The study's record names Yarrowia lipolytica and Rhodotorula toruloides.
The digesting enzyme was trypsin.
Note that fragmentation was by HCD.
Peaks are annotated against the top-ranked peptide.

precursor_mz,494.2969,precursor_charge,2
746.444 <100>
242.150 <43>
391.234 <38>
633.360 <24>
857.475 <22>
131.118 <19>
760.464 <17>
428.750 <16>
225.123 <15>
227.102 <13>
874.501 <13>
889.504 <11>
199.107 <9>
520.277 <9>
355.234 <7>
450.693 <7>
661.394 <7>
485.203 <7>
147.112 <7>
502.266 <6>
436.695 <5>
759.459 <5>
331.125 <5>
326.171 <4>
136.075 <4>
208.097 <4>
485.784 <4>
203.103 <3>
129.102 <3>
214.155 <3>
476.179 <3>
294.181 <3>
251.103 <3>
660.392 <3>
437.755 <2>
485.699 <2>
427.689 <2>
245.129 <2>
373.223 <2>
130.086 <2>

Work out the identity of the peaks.
147.112 → y1 +K
294.181 → y2 +F
391.234 → y3 +P
520.277 → y4 +E
633.360 → y5 +L
746.444 → y6 +L
874.501 → y7 +Q
437.755 → y7^2+
242.150 → b2 +LQ
355.234 → b3 +L
129.102 → y1-H2O
130.086 → y1-NH3
373.223 → y3-H2O
502.266 → y4-H2O
857.475 → y7-NH3
428.750 → y7-H2O^2+
225.123 → b2-NH3
214.155 → a2
485.784 → precursor-NH3^2+
199.107 → int. EP-CO
227.102 → int. EP
245.129 → int. PF

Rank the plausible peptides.
1) LQLLEPFK | near certain

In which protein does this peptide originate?
Aconitate hydratase, mitochondrial (RHTO0S_03e11430g, A0A061AM03, Rhodotorula toruloides), residues 567 to 574; the same sequence is also encoded elsewhere (other genes: 3).

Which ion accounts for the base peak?
m/z: 746.444 | Ion: y6 | Description: the last 6 residues (LLEPFK), charge 1+